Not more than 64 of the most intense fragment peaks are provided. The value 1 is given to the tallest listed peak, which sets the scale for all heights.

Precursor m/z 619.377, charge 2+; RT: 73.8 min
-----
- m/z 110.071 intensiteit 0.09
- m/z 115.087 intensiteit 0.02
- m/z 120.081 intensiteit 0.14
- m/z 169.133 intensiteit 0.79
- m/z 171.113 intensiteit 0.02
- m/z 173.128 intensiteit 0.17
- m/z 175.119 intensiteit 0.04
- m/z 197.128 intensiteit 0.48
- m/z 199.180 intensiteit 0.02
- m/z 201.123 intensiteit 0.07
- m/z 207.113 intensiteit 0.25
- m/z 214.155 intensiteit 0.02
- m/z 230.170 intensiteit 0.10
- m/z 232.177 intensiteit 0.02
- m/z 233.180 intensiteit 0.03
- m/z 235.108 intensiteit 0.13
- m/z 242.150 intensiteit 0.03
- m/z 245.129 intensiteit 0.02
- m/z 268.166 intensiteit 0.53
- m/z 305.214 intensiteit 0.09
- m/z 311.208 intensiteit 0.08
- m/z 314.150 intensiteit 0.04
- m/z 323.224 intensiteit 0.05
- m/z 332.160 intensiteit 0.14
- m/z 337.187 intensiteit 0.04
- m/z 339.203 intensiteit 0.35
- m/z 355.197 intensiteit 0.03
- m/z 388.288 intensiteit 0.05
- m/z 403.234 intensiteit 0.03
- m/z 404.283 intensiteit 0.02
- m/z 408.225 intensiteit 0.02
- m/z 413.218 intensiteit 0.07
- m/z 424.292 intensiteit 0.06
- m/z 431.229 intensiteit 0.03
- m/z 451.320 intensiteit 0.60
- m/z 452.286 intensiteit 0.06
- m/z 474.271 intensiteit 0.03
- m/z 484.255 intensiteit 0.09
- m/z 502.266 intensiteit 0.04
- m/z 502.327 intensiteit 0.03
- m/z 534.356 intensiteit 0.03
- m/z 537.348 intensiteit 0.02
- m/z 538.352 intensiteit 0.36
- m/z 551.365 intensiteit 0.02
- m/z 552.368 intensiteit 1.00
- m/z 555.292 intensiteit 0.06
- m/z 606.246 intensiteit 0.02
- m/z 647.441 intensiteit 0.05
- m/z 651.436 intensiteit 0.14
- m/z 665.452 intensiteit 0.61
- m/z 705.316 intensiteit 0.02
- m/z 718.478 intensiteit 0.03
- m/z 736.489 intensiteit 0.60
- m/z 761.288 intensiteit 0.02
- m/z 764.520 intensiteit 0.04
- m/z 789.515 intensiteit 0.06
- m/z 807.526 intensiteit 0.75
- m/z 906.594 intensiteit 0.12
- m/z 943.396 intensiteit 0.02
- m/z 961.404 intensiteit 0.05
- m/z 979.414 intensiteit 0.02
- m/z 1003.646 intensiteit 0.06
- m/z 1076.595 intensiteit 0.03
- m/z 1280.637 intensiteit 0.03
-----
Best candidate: SFPVAALTK[+304.2071], 99%
Formula: C52[13C]7H97N11[15N]2O15
Cleavages seen: 7 of 8
Precursor neutral mass: 1236.739 Da
Residues whose order the peaks leave open: S1-F2
Assignments: 451.320 y1; 552.368 y2; 665.452 y3; 736.489 y4; 807.526 y5; 906.594 y6; 1003.646 y7; 502.327 y7++; 235.108 b2; 332.160 b3; 431.229 b4; 502.266 b5; 534.356 y2-H2O; 647.441 y3-H2O; 718.478 y4-H2O; 789.515 y5-H2O; 314.150 b3-H2O; 413.218 b4-H2O; 484.255 b5-H2O; 555.292 b6-H2O; 207.113 a2; 403.234 a4; 474.271 a5; 169.133 internal PV-CO; 171.113 internal VA; 197.128 internal PV; 242.150 internal VAA; 245.129 internal FP; 268.166 internal PVA; 339.203 internal PVAA; 452.286 internal PVAAL; 120.081 imm. F; 305.214 whole tag

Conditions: The biological material was derived from Rattus norvegicus. The sample: material: hippocampus; time: young adult (8 weeks old at start); tmt mix: ethanol gavage and water gavage rats; fraction: 8. enzyme=trypsin. The instrument was Q Exactive HF.